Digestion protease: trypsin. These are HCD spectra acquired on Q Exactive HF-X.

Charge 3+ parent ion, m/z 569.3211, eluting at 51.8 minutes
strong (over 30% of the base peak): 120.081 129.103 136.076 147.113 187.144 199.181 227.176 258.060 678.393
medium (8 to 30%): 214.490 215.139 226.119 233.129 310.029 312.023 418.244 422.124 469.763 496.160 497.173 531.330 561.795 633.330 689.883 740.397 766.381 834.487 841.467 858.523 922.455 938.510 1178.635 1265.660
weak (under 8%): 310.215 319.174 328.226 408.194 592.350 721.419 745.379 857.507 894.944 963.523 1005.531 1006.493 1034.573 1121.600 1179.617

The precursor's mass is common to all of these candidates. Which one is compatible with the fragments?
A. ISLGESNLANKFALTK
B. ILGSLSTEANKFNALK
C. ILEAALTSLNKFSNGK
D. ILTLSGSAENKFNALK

Chosen: D (ILTLSGSAENKFNALK). Ion types: b and y; matched: 1 for A, 6 for B, 3 for C and 13 for D.

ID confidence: 99%
Marked peaks: 147.113 -> y(1) | 592.350 -> y(5) | 834.487 -> y(7) | 963.523 -> y(8) | 1034.573 -> y(9) | 1121.600 -> y(10) | 1178.635 -> y(11) | 1265.660 -> y(12) | 633.330 -> y(12)++ | 689.883 -> y(13)++ | 740.397 -> y(14)++ | 227.176 -> b(2) | 328.226 -> b(3) | 129.103 -> y(1)-H2O | 310.215 -> b(3)-H2O | 199.181 -> a(2) | 120.081 -> immonium F
Likely interfering peptide: SNPYFIVGSR (2+), giving 319.174 -> y(3) | 418.244 -> y(4) | 531.330 -> y(5) | 678.393 -> y(6) | 841.467 -> y(7) | 938.510 -> y(8)